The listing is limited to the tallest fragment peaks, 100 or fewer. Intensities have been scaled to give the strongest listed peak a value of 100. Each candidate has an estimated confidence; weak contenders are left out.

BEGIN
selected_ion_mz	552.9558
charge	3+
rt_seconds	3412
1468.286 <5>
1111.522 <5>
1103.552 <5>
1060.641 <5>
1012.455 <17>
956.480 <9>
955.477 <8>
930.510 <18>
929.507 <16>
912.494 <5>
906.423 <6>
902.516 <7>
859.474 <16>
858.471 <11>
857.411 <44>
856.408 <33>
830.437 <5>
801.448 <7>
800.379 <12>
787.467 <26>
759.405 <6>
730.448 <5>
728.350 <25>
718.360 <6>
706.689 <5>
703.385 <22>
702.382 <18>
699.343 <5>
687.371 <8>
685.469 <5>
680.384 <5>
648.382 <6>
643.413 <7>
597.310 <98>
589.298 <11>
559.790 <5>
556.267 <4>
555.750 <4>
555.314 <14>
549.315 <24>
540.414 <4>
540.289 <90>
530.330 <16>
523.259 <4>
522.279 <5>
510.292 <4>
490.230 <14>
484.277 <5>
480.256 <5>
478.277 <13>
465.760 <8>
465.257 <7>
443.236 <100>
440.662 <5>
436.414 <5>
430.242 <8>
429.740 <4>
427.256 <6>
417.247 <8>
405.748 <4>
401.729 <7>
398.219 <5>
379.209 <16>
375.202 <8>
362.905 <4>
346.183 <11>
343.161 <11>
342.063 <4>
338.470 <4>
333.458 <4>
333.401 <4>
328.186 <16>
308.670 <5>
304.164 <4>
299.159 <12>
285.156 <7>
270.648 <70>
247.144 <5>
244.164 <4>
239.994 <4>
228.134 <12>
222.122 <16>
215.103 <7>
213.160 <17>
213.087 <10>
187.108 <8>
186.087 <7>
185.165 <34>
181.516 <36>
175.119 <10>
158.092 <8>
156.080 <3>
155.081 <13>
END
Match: LVDVQFVGAMGPPGGGR - 0.99
Elemental formula: C73H117N21O21S; Backbone bonds with an ion: 13 of 16; Order not shown by the fragments: L1-V2
Matched peaks: y5 = 443.24; y7 = 597.31; y6 = 540.29; y6++ = 270.65; a2 = 185.17; y10 = 856.41; y8 = 728.35; b9 iso1 = 930.51; b6 = 702.38; b2 = 213.16; b9 = 929.51; y5++ = 222.12; b3 = 328.19; b5 = 555.31; int(DVQF) = 490.23; int(GP) = 155.08; int(VQ) = 228.13; y7++ = 299.16; y4 = 346.18; int(DVQ) = 343.16; b8 = 858.47; y1 = 175.12; y11 iso1 = 956.48; y1-NH3 = 158.09; y11 = 955.48; int(VD-CO) = 187.11; int(VQF) = 375.20; int(VD) = 215.10; b7 = 801.45; b4 = 427.26; int(FV) = 247.14; int(FVG) = 304.16; y6-NH3 = 523.26

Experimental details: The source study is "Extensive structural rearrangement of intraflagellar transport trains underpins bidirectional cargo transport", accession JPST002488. The material is from Chlamydomonas reinhardtii. Experimental condition: strain: CC-4422 (dhc1b-3, mt+); genotype: dhc1b-3 temperature-sensitive dynein-2 heavy chain mutant; material: cilia; treatment: 34 °C for 10 hours, in situ DSSO cross-linking; medium: Tris-acetate-phosphate (TAP); extract: DSSO cross-linked peptides, size exclusion chromatography fraction; fraction: SEC C4. Protein cleavage by trypsin. The peptides were measured on Orbitrap Eclipse.